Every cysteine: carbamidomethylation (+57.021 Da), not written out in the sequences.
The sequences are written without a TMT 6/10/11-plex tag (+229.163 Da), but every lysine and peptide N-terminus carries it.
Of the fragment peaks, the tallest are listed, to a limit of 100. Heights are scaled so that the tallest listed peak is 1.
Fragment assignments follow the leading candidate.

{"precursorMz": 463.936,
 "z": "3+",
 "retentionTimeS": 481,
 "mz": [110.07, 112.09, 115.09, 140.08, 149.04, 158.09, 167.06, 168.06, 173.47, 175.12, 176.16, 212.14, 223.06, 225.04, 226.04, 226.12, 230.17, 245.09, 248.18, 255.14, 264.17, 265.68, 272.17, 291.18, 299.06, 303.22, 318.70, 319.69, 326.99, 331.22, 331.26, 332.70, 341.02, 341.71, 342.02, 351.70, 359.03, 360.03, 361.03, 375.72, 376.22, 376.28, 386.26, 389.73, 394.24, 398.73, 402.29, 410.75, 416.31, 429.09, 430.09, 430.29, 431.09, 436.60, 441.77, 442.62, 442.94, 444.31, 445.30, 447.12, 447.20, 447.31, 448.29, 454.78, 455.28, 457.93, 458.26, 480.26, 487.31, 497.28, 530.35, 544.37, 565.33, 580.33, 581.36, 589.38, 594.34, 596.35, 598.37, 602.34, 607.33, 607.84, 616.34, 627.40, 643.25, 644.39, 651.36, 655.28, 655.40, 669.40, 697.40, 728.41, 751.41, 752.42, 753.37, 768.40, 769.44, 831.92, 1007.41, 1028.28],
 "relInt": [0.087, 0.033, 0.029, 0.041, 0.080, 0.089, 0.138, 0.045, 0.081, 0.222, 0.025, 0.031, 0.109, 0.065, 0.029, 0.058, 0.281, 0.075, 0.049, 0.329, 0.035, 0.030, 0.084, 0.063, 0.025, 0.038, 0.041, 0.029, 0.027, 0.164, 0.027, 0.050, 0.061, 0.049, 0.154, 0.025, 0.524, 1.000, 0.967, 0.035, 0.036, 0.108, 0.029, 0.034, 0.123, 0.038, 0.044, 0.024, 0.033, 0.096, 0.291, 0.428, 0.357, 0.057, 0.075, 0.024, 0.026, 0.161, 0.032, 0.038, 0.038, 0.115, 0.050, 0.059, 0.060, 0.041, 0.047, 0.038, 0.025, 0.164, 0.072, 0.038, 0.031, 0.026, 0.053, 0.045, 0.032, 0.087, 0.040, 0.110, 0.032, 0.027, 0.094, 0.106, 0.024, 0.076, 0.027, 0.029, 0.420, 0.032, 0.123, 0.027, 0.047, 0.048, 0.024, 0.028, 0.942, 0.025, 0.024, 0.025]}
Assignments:
mz,ion
376.28,y1
447.31,y2
594.34,y3
331.22,b1
444.31,b2
581.36,b3
291.18,b3 2+
341.71,b4 2+
398.73,b5 2+
430.29,y2-NH3
530.35,y3-CH4SO
644.39,y4-CH4SO
332.70,b4-H2O 2+
389.73,b5-H2O 2+
303.22,a1
416.31,a2
457.93,prec-H2O 3+
458.26,prec-NH3 3+
110.07,imm H
230.17,tag ion
Shortlist:
1) TIHTNM(+15.99)AK (fairly high, 90%)
Mods: oxidation on M6; Monoisotopic mass: 1388.7852 Da; Intensity explained: 18%; Backbone bonds with an ion: 7 of 7; From protein: Large ribosomal subunit protein uL4 C-terminal domain-containing protein (CHLRE_09g397697v5, A8J0I0); Protein positions: 39-46; Protein's organism: Chlamydomonas reinhardtii; Observed mass: 1388.786 Da; Residues the ladder does not order: none

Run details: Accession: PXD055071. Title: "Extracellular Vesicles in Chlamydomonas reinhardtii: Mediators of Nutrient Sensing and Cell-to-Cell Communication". The sample derives from Chlamydomonas reinhardtii. The sample: material: extracellular vesicles from culture medium. Proteolytic enzyme: trypsin. Spectra were recorded on Orbitrap Fusion using HCD fragmentation.